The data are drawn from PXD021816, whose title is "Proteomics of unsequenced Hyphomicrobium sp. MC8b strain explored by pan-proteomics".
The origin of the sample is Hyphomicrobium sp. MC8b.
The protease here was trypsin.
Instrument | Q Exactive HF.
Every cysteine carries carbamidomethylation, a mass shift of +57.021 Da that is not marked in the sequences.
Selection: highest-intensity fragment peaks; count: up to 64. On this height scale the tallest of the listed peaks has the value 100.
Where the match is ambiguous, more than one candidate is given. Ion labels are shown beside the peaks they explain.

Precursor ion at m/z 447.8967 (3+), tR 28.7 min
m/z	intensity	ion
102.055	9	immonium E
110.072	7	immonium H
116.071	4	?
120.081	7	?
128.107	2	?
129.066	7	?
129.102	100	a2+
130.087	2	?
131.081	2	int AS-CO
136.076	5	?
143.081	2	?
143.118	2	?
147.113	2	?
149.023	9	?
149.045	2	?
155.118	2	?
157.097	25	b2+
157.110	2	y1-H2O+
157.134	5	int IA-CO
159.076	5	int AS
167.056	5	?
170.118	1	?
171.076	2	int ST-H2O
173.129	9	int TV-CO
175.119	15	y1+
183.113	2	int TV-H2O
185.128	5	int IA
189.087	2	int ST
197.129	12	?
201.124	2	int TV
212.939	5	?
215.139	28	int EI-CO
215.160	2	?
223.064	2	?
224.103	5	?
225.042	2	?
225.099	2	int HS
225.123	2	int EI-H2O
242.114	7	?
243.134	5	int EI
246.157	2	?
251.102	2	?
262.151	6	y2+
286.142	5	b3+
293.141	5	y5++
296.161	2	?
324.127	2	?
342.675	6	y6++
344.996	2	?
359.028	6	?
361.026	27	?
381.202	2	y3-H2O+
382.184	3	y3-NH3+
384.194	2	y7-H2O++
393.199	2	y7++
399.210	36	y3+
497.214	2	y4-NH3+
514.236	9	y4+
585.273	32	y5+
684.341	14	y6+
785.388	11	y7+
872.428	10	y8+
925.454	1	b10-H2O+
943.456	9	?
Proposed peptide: GVEIASTVADHSR
Match probability: 0.99
Modified residues: none | Elemental formula: C55H92N18O21 | Intensity explained: 73% | Backbone bonds with an ion: 10 of 12 | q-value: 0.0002 | Protein: Aspartate carbamoyltransferase (pyrB, N0BDX5) | Neutral mass: 1340.668 Da | Residues the ladder does not order: G1-V2, I4-A5